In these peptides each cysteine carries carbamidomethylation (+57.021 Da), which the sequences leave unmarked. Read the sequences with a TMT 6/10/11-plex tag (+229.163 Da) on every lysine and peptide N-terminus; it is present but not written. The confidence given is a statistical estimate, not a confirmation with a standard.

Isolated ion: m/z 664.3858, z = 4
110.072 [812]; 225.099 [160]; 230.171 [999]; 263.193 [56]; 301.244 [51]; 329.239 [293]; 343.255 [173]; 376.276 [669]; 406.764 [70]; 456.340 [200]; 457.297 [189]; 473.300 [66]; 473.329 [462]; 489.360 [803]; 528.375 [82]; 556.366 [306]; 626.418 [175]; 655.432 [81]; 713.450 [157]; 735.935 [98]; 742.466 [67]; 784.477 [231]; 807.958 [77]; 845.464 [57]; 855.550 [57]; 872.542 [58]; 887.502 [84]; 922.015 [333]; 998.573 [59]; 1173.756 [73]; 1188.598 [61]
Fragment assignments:
y1 +K	376.276
y2 +L	489.360
y3 +H	626.418
y4 +S	713.450
y5(2+) +V	406.764
b1 +V	329.239
b2 +Q	457.297
b3 +V	556.366
b4 +V	655.432
b5 +E	784.477
b7 +VD	998.573
b9(2+) +KD	735.935
b11(2+) +GS	807.958
b13(2+) +ID	922.015
a1	301.244
a3	528.375
SH internal	225.099
imm. H	110.072
whole tag	230.171
Proposed peptides:
1. VQVVEVDKDGSIDVSHLK	0.99
Theoretical neutral mass: 2653.5259 Da
Share of listed intensity explained: 80%
Backbone bonds with an ion: 13 of 17
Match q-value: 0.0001
Residues whose order the peaks leave open: V6-D7, K8-D9, G10-S11, I12-D13

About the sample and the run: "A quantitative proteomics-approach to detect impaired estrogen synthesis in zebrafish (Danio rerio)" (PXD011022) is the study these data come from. The sample is from Danio rerio. Sample conditions: material: liver; time: 21 days exposure. Digest: trypsin. Mass spectrometer: Q Exactive.